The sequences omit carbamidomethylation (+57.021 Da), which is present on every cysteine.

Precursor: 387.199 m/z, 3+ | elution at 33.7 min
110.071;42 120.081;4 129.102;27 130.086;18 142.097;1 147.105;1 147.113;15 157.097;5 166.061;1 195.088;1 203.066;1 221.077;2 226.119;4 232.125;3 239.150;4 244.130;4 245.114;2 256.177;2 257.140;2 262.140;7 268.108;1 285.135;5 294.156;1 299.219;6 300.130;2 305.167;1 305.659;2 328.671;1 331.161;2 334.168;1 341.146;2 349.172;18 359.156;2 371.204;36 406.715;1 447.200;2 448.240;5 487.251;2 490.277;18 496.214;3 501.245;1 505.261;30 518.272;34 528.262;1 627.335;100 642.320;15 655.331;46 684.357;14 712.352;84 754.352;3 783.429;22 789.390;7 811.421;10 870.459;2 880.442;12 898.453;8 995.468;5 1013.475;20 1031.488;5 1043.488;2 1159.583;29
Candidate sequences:
1. VRDFHGVSDK: 99%
PTMs: none
Molecular formula: C50H78N16O16
Theoretical neutral mass: 1158.5782 Da
Matched intensity: 94%
Cleavages seen: 8 of 9
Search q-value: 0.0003
Order not fixed by the main ion series: V1-R2
Fragment annotation:
immonium H	110.071
b(2)-NH3++	120.081
y(1)-H2O	129.102
y(1)-NH3	130.086
y(1)	147.113
int. GV	157.097
int. HG	195.088
int. SD	203.066
b(2)-NH3	239.150
y(2)-H2O	244.130
y(2)-NH3	245.114
b(2)	256.177
int. FH-CO	257.140
y(2)	262.140
int. FH	285.135
int. HGV	294.156
y(3)-H2O	331.161
y(3)	349.172
int. GVSD	359.156
b(3)	371.204
y(4)	448.240
y(5)-H2O	487.251
a(4)	490.277
b(4)-NH3	501.245
y(5)	505.261
b(4)	518.272
a(5)	627.335
y(6)	642.320
b(5)	655.331
a(6)	684.357
b(6)	712.352
a(7)	783.429
y(7)	789.390
b(7)	811.421
a(8)	870.459
b(8)-H2O	880.442
b(8)	898.453
b(9)-H2O	995.468
b(9)	1013.475
y(9)-NH3	1043.488
precursor	1159.583

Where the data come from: Protease used: trypsin. Data were collected on Orbitrap Exploris 480.